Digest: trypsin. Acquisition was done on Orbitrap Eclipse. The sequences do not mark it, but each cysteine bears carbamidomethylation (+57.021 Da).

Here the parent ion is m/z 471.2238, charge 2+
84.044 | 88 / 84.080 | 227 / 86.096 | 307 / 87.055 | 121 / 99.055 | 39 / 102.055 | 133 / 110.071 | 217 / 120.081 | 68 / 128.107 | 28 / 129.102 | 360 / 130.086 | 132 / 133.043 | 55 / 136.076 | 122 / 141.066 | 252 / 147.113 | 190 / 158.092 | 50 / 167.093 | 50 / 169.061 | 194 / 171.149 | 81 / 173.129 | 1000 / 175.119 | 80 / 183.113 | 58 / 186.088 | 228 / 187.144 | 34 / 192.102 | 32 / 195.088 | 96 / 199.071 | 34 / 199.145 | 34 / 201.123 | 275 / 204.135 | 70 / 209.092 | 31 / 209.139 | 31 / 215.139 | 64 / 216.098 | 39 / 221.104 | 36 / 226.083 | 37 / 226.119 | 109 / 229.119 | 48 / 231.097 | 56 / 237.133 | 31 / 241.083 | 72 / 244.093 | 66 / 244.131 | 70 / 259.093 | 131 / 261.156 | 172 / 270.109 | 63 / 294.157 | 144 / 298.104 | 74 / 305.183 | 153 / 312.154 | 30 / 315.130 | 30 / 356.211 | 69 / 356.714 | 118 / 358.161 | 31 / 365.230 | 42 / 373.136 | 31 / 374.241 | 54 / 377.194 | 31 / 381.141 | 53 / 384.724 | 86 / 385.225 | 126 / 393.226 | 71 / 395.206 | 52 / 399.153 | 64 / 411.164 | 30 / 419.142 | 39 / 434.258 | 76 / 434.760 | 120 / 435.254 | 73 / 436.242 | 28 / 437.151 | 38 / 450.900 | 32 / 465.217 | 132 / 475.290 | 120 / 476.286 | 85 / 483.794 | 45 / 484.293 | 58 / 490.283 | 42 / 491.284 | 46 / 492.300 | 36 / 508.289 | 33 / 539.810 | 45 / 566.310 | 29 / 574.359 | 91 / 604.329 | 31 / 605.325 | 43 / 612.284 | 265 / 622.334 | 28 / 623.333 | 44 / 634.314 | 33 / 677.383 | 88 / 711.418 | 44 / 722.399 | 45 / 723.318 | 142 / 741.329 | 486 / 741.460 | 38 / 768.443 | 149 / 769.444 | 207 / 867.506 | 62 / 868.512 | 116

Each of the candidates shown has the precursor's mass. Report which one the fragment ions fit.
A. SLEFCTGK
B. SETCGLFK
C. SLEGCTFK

Pick A, SLEFCTGK. Match counts for b and y ions: 7 for A, 1 for B and 4 for C.

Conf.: firm
Fragment annotation:
147.113	y1 +K
204.135	y2 +G
305.183	y3 +T
465.217	y4 +C
612.284	y5 +F
741.329	y6 +E
201.123	b2 +SL
129.102	y1-18
130.086	y1-17
723.318	y6-18
183.113	b2-18
312.154	b3-18
173.129	a2
419.142	int. EFC-18
437.151	int. EFC
84.044	immonium E-18
84.080	immonium K-17
86.096	immonium L/I
102.055	immonium E
120.081	immonium F
133.043	immonium C(cam)